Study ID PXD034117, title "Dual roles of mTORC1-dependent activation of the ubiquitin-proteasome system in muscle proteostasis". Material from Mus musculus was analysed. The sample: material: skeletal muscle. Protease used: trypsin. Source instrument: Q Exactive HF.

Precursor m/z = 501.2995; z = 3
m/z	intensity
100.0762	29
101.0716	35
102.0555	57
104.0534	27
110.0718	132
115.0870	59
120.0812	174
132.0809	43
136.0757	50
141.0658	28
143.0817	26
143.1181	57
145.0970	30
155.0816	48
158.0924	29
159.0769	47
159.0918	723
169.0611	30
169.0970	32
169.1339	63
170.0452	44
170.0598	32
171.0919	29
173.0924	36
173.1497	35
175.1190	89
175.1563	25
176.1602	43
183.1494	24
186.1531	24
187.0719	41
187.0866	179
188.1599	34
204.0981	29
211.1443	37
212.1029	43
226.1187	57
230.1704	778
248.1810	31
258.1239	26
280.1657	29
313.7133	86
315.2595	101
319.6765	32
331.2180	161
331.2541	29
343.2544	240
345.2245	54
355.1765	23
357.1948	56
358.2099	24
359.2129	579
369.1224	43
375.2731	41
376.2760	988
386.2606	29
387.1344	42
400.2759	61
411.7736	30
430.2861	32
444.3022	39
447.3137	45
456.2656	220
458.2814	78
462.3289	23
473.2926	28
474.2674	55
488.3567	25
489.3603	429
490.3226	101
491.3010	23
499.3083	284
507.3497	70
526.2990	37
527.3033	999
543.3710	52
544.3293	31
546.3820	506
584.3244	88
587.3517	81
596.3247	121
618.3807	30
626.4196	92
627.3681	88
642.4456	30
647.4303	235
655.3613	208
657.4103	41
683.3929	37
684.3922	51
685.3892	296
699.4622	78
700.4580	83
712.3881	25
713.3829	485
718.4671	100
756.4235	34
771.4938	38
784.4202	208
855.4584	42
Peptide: (tmt)-EPAWAATGLK(tmt) (99%)
PTMs: a TMT 6/10/11-plex tag on the N-terminus and a TMT 6/10/11-plex tag on K10 | Molecular formula: C64[13C]8H114N14[15N]2O18 | Mass error: +4.0 ppm | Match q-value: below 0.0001 | Source protein: Striated muscle-specific serine/threonine-protein kinase (Speg, Q62407) | Species: Mus musculus | Neutral mass: 1500.877 Da
Annotation: 376.2760 y1, 489.3603 y2, 546.3820 y3, 647.4303 y4, 718.4671 y5, 359.2129 b1, 456.2656 b2, 527.3033 b3, 713.3829 b4, 784.4202 b5, 855.4584 b6, 700.4580 y5-H2O, 771.4938 y6-H2O, 331.2180 a1, 499.3083 a3, 685.3892 a4, 756.4235 a5, 115.0870 int(AA-CO), 141.0658 int(TG-H2O), 143.0817 int(AA), 145.0970 int(AT-CO), 155.0816 int(AT-H2O), 159.0769 int(TG), 169.0970 int(PA), 173.0924 int(AT), 258.1239 int(AW), 355.1765 int(PAW), 102.0555 imm. E, 159.0918 imm. W, 230.1704 whole tag